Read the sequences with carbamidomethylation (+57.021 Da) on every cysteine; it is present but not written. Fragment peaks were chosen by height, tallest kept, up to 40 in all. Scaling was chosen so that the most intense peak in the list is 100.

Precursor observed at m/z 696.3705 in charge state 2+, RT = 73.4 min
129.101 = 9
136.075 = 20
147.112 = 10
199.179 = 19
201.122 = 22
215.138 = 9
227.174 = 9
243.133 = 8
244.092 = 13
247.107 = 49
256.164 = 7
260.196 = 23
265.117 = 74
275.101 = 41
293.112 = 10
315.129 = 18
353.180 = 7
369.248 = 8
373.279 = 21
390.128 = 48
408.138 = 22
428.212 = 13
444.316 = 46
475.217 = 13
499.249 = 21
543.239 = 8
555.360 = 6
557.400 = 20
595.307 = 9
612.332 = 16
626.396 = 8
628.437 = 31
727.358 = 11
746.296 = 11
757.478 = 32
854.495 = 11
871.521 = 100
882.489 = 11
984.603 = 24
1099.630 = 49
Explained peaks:
- 129.101: y1-H2O
- 136.075: Imm-Y
- 147.112: y1
- 199.179: internal-LL-CO
- 227.174: internal-LL
- 244.092: internal-NE
- 256.164: internal-AIA
- 260.196: y2
- 265.117: a2
- 275.101: b2-H2O
- 293.112: b2
- 315.129: internal-NEA
- 369.248: internal-AIAL
- 373.279: y3
- 390.128: b3-H2O
- 408.138: b3
- 428.212: internal-INEA
- 444.316: y4
- 557.400: y5
- 628.437: y6
- 746.296: b6-H2O
- 757.478: y7
- 854.495: y8-NH3
- 871.521: y8
- 984.603: y9
- 1099.630: y10
Plausible peptides:
- Q(deam)YDINEAIALLK [very strong, 99%]
Modified residues: deamidation on Q1
Theoretical neutral mass: 1390.7344 Da
Error: -5.7 ppm
Explained intensity: 78%
Bonds covered: 10 of 11
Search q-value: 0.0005
Measured neutral mass: 1390.726 Da

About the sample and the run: Cleaved with trypsin. MS2 spectra: HCD, acquired on Orbitrap Fusion Lumos.